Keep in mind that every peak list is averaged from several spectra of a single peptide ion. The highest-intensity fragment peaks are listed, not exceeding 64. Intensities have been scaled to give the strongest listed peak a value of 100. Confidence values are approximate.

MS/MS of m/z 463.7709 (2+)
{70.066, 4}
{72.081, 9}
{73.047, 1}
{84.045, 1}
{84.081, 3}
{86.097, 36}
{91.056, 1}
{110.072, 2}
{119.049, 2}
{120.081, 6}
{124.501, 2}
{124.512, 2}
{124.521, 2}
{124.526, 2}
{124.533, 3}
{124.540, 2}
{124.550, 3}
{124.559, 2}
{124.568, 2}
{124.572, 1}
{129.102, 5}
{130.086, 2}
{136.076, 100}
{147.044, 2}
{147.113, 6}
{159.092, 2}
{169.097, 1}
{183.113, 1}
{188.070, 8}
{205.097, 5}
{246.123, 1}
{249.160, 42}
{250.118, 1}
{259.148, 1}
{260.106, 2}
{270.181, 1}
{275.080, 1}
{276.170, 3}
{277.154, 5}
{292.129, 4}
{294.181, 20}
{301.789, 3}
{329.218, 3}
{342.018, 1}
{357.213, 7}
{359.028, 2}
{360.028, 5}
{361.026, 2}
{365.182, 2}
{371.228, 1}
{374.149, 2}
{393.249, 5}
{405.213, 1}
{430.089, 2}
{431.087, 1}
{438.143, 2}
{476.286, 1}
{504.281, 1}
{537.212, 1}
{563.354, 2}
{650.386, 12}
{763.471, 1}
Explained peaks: 147.113: y1 +K, 294.181: y2 +F, 393.249: y3 +V, 563.354: y5 +GL, 650.386: y6 +S, 763.471: y7 +L, 277.154: b2 +YL, 129.102: y1-18, 130.086: y1-17, 276.170: y2-18, 249.160: a2, 270.181: int GLV, 357.213: int SGLV, 371.228: int LSGL, 72.081: imm(V), 84.081: imm(K-17), 86.097: imm(L/I), 120.081: imm(F), 136.076: imm(Y)
Proposed peptide: YLSGLVFK
ID confidence: confident, 99%
Modifications: none; Bond coverage: 6 of 7; Protein match: Phosphoserine aminotransferase (serC, P23721); Protein positions: 247-254; Species: Escherichia coli; Order taken from the database: G4-L5

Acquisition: Sampled organism(s): Escherichia coli. Fragmentation was done with HCD.